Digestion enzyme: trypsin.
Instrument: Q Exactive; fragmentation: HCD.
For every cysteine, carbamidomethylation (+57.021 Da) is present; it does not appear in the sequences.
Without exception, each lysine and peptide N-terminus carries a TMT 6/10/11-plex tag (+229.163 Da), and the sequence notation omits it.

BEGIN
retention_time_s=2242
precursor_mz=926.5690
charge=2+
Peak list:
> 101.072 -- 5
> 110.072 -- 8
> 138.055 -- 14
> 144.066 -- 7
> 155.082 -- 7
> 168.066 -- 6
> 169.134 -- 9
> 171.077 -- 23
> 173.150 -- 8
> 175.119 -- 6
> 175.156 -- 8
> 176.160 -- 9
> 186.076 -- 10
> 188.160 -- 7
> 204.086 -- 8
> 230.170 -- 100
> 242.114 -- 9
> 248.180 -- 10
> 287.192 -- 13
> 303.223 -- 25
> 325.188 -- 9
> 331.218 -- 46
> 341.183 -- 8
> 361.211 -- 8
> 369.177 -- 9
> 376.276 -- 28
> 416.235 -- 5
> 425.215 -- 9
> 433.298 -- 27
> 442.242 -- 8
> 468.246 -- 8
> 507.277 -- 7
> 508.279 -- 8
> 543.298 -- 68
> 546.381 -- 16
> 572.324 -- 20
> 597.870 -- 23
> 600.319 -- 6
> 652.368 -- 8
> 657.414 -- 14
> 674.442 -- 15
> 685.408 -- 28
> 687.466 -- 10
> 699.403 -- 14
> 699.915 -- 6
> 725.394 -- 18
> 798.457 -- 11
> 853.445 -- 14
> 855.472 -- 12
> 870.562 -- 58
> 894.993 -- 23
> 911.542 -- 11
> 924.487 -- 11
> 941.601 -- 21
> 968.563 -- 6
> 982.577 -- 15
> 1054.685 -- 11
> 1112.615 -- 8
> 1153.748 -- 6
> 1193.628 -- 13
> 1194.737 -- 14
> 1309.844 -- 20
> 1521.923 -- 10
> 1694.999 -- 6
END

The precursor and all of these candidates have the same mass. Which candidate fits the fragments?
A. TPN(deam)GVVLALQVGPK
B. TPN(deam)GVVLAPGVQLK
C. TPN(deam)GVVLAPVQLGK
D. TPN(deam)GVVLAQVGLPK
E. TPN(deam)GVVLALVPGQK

The answer is C. Matched ions (b and y): 13 for A, 13 for B, 16 for C, 13 for D and 14 for E.

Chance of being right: 0.98
Assigned peaks: 101.07 [imm(Q)], 230.17 [whole tag], 303.22 [a1], 325.19 [int(PVQ)], 331.22 [b1], 369.18 [int(PN(deam)GV)], 376.28 [y1], 433.30 [y2], 468.25 [int(PN(deam)GVV)], 543.30 [b3], 546.38 [y3], 572.32 [a4], 600.32 [b4], 657.41 [y4-NH3], 674.44 [y4], 798.46 [b6], 870.56 [y6], 911.54 [b7], 941.60 [y7], 982.58 [b8], 1054.69 [y8], 1153.75 [y9], 1309.84 [y11], 1521.92 [y13]